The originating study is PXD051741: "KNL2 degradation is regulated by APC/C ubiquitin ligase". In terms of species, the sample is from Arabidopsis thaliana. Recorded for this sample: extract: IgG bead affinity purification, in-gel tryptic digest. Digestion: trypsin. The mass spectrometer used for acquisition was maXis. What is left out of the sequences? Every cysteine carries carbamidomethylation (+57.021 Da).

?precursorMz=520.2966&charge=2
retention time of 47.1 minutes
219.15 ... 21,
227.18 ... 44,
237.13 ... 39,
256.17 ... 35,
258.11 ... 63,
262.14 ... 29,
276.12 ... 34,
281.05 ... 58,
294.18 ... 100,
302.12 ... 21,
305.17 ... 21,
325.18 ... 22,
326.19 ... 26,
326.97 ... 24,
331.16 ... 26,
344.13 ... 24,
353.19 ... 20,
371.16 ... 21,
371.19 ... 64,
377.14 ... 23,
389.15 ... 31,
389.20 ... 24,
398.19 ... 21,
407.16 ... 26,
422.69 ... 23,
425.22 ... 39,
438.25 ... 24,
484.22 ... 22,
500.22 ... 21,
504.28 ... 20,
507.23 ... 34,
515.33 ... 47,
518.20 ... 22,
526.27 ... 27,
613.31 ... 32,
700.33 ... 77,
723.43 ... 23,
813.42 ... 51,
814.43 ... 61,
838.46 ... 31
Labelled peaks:
b2: 227.18
internal SST-H2O: 258.11
internal SST: 276.12
y2: 294.18
internal SSTM: 407.16
y3: 425.22
y4: 526.27
y6: 700.33
y7: 813.42
Sequences that fit: {"LLLSSTMFK": "confident"}
Modified residues: none | Calculated mass: 1038.5784 Da | Error: +0.3 ppm | Bond coverage: 5 of 8 | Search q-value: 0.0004 | Residues whose order the peaks leave open: F8-K9